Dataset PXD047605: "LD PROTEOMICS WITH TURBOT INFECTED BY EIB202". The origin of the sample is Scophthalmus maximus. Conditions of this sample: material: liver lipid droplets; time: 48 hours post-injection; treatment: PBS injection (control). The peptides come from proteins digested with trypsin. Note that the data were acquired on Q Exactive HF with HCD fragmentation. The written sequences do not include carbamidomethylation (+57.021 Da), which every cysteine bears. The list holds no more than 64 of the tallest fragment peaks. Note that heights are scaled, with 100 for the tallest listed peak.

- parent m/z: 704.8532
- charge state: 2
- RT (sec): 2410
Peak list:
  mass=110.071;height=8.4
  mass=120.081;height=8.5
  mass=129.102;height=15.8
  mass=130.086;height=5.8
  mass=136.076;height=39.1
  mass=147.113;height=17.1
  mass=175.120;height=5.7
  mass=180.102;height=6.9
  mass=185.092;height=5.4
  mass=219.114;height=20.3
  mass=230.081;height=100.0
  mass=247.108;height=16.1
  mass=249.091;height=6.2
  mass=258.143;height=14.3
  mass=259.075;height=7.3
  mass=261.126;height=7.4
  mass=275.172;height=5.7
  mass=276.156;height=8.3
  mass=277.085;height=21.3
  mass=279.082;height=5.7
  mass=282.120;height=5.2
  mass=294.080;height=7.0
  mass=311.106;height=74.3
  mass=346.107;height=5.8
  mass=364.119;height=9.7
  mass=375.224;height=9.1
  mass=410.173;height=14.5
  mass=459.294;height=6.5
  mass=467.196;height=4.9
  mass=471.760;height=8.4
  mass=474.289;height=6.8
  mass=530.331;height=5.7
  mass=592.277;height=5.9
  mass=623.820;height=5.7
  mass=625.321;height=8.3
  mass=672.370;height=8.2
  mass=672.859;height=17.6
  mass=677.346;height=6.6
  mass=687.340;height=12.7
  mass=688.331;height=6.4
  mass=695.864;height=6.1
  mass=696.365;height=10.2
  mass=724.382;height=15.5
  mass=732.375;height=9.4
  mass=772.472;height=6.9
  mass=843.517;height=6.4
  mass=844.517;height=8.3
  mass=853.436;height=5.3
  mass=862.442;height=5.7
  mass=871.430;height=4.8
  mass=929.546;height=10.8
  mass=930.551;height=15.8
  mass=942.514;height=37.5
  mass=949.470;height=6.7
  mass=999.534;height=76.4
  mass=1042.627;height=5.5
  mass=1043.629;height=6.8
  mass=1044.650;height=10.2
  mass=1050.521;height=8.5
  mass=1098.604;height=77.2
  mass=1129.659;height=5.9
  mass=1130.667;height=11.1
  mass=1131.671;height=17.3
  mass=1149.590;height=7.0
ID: YM(+15.99)VGPIEEVVEK [0.99]
Chemical formula: C63H101N13O21S | Matched intensity: 49% | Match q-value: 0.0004 | Measured neutral mass: 1407.692 Da | Termini: one end was not made by the enzyme
Fragment matches: 1098.604 (y10); 999.534 (y9); 311.106 (b2); 136.076 (imm(Y)); 942.514 (y8); 672.859 (prec-CH4SO(2+)); 147.113 (y1); 247.108 (b2-CH4SO); 129.102 (y1-H2O); 410.173 (b3); 258.143 (y2-H2O); 732.375 (y6); 375.224 (y3); 471.760 (y8(2+)); 276.156 (y2); 474.289 (y4); 130.086 (y1-NH3); 467.196 (b4)